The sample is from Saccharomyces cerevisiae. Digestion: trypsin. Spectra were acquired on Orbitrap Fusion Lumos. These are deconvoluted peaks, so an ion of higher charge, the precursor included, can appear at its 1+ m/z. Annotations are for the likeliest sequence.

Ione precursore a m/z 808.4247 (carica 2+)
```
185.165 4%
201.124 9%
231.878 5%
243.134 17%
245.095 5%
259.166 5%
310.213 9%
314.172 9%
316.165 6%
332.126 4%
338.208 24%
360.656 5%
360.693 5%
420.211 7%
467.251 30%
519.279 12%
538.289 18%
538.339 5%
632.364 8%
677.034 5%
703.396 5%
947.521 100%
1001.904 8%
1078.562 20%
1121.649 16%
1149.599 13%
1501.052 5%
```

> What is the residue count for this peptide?
It has 15 residues.

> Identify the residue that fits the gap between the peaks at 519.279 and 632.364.
Peak-to-peak difference 113.085; matches leucine or isoleucine (L/I), residue mass 113.084.

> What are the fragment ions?
243.13 int(IE), 310.21 a3, 314.17 int(IEA), 316.17 int(PFA), 332.13 int(EAM), 338.21 b3, 420.21 y4, 467.25 b4, 519.28 y5, 538.29 b5, 632.36 y6, 703.40 y7, 947.52 y9, 1078.56 y10, 1149.60 y11

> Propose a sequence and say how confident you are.
[Gln->pyro-Glu]-QLIEAMPFAIVGSEK [near certain, 99%]

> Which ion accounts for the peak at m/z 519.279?
The peak at m/z 519.279 is the ion y5, which here means the last 5 residues (VGSEK), charge 1+.

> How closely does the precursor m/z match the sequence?
The error is +1.3 ppm, given a calculated m/z of 808.4236.

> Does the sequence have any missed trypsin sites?
Missed cleavages: none.